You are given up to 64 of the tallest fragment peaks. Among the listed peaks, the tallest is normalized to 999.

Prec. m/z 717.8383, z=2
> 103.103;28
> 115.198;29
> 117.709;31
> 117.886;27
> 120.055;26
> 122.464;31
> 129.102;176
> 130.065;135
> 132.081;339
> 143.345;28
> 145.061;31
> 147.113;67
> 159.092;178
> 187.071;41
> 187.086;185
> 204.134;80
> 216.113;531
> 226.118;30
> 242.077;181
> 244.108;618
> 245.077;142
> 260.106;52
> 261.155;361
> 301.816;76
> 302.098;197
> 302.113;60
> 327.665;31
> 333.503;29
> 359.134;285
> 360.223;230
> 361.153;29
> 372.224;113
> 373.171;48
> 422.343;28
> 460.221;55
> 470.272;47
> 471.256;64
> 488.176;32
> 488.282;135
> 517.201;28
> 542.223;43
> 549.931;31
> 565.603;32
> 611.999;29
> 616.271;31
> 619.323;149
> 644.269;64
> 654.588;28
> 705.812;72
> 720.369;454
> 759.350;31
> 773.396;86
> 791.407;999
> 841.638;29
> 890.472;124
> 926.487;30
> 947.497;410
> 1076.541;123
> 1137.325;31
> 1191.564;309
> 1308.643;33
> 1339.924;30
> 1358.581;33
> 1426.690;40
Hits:
- GWDEGVATMQVGGK [99%]
Formula: C61H95N17O21S; Theoretical neutral mass: 1433.6609 Da; Error: +0.8 ppm; Source protein: Peptidyl-prolyl cis-trans isomerase (ytfC, P73037); Organism: Synechocystis sp.
Labelled peaks: y1-18 at 129.102 | y1 at 147.113 | Imm-W at 159.092 | int. EG at 187.071 | y2 at 204.134 | a2 at 216.113 | b2 at 244.108 | int. DE at 245.077 | int. MQ at 260.106 | y3 at 261.155 | int. DEG at 302.098 | int. WD at 302.113 | b3 at 359.134 | y4 at 360.223 | int. TMQ at 361.153 | int. TMQV at 460.221 | y5-17 at 471.256 | b4 at 488.176 | y5 at 488.282 | a6 at 616.271 | y6 at 619.323 | b6 at 644.269 | y7 at 720.369 | y8-18 at 773.396 | y8 at 791.407 | y9 at 890.472 | y10 at 947.497 | y11 at 1076.541 | y12 at 1191.564

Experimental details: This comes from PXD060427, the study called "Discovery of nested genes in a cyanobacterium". The biological material was derived from Synechocystis sp. PCC 6803. Conditions of this sample: strain: PCC 6803 wild type; material: cells; genotype: wild type carrying rhamnose-inducible FLAG-tagged protein plasmid; medium: CD medium, high-density cultivation; time: 24 h after rhamnose induction; extract: anti-FLAG co-immunoprecipitation eluate. The digesting enzyme was trypsin. Data were collected on Q Exactive HF. Fragment m/z values are singly charged equivalents where a charge could be assigned, and as recorded otherwise.